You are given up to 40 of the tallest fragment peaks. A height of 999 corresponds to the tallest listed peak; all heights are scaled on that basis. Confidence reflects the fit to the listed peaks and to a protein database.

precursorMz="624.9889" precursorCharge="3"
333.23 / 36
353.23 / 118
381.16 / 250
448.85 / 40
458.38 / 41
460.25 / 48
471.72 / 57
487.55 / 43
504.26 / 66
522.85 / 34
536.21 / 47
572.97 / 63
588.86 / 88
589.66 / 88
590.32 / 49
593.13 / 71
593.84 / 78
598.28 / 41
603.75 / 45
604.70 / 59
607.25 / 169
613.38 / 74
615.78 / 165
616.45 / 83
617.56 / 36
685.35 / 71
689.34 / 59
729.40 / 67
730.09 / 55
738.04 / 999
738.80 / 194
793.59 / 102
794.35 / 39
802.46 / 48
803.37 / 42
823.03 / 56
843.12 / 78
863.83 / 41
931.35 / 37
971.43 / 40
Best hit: EVAVPADFIEINAGNWK
Certainty: 0.99
Close rivals: -
Modified residues: none
Calculated monoisotopic mass: 1871.9418 Da
Mass error: +1.7 ppm
Explained intensity: 43%
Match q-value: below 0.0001
Source protein: Lipoprotein (B2M23_05380, A0AAC9W2G3)
Position in protein: 56-72
Protein's organism: Eubacterium limosum
Observed mass: 1871.945 Da
Stretches of unproven order: E1-V2, A3-V4, P5-F8, I11-A13, G14-N15, W16-K17
Annotated peaks: 333.23 y2 | 381.16 b4-H2O | 471.72 b9++ | 504.26 y4 | 522.85 y9++ | 685.35 b13++ | 738.04 y13++ | 802.46 y7 | 823.03 y15++ | 931.35 y8

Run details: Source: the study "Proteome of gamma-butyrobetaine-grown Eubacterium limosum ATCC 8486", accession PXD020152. This sample is of Eubacterium limosum origin. The sample: strain: ATCC 8486; genome: CP019962.1; material: cells; treatment: gamma-butyrobetaine as growth substrate; dose: 50 mM; medium: defined anaerobic low salt medium. The sample was digested using trypsin. The mass spectrometer used for acquisition was Orbitrap Fusion. The fragment scans are low resolution (about ±0.5 m/z).